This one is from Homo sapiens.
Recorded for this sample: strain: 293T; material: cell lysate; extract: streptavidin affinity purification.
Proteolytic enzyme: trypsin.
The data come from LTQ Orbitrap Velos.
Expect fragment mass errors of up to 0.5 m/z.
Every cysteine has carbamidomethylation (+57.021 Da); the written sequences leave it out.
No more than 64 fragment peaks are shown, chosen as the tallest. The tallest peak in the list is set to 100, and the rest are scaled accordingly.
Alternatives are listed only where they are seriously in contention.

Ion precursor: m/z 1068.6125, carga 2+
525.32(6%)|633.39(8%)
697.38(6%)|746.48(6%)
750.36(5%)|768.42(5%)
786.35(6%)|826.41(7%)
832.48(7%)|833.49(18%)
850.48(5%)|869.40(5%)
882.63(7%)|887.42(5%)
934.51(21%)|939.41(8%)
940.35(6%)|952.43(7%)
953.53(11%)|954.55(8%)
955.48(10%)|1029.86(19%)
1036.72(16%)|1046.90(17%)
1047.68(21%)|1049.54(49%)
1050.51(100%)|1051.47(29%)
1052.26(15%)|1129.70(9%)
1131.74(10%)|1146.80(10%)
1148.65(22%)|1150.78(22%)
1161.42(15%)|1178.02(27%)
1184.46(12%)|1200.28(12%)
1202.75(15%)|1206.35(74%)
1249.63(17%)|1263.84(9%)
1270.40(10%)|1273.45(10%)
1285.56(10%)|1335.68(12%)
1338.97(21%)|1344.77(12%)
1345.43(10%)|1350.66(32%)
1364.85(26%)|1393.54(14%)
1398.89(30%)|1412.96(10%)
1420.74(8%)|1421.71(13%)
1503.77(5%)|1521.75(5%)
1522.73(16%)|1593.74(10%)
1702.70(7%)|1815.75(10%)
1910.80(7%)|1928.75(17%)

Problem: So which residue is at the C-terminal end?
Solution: Lysine, symbol K.

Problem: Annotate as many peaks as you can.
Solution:
633.39: y6
746.48: y7 +L
833.49: y8 +S
934.51: y9 +T
1047.68: y10 +L
1148.65: y11 +T
1249.63: y12 +T
1350.66: y13 +T
1421.71: y14 +A
1522.73: y15 +T
1593.74: y16 +A
786.35: b8
887.42: b9 +T
1202.75: b12 +TTL
1503.77: b15 +TSL
1702.70: b17 +AQ
1815.75: b18 +L
1928.75: b19 +L
525.32: b5-H2O
697.38: b7-H2O
768.42: b8-H2O
869.40: b9-H2O
1184.46: b12-H2O
1285.56: b13-H2O
1910.80: b19-H2O

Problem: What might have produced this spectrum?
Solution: SVENLATATTTLTSLAQLLGK(+4)
Confidence: fairly confident, 90%
Runners-up: -

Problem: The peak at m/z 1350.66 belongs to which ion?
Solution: You are looking at y13 at m/z 1350.66, which corresponds to the last 13 residues (TTTLTSLAQLLGK), charge 1+.